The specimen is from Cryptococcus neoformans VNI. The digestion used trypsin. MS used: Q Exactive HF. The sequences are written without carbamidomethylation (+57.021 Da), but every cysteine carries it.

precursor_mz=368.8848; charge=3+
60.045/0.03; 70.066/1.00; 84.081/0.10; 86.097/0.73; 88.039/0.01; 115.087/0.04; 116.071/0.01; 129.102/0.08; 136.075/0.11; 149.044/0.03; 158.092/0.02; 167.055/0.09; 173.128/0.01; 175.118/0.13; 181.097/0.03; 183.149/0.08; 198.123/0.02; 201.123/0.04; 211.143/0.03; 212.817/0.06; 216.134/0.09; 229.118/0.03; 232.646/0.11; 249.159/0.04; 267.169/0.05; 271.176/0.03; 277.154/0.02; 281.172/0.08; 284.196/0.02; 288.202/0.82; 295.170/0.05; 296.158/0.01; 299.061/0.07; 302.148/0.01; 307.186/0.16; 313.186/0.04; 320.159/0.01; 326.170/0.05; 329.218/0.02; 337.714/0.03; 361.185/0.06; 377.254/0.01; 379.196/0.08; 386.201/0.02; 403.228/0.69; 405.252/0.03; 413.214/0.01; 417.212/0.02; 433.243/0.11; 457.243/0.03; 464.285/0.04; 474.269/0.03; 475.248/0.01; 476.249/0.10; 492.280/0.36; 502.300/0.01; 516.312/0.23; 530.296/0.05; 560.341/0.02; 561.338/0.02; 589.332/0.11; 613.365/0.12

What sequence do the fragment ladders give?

With a charge of 3+, the precursor at m/z 368.8848 amounts to 1103.633 Da as a neutral molecule.

Beginning at water plus a proton (19.018), read the y ions from the C-terminus:
y1 175.118: +156.100 = R
y2 288.202: +113.084 = L/I
y3 403.228: +115.026 = D
y4 516.312: +113.084 = L/I
y5 613.365: +97.053 = P
What remains between the final y ion and the whole peptide (MH+)? 491.27 = a gap that this step does not resolve

Stepping through the b ions from the N-terminus, beginning from a proton (1.007):
b2 216.134: +215.127 = a gap that may be K + S (this step gives no order)
b3 379.196: +163.062 = Y
b4 492.280: +113.084 = L/I
b5 589.332: +97.052 = P

Together the steps give [215.127 Da]YLPLDLR, with each open stretch written as its mass. Each L may be isoleucine.

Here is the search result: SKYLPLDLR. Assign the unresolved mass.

SK accounts for the 215.127 gap (calc. 215.127).
Peptide mass: 1103.634 Da (calculated).

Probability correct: 99%
Labelled peaks:
* 70.066 = imm(P)
* 288.202 = y2
* 86.097 = imm(L/I)
* 403.228 = y3
* 492.280 = b4
* 516.312 = y4
* 307.186 = y5++
* 175.118 = y1
* 613.365 = y5
* 589.332 = b5
* 136.075 = imm(Y)
* 84.081 = imm(K-NH3)
* 216.134 = b2
* 379.196 = b3
* 183.149 = int(LP-CO)
* 361.185 = b3-H2O
* 326.170 = int(PLD)
* 295.170 = b5++
* 464.285 = a4
* 249.159 = int(YL-CO)
* 201.123 = int(LD-CO)
* 60.045 = a1
* 181.097 = b3-H2O++
* 474.269 = b4-H2O
* 271.176 = y2-NH3
* 211.143 = int(LP)
* 229.118 = int(LD)
* 561.338 = a5
* 277.154 = int(YL)
* 198.123 = b2-H2O
* 386.201 = y3-NH3
* 158.092 = y1-NH3
* 475.248 = b4-NH3
* 502.300 = int(KYLP)
* 88.039 = imm(D)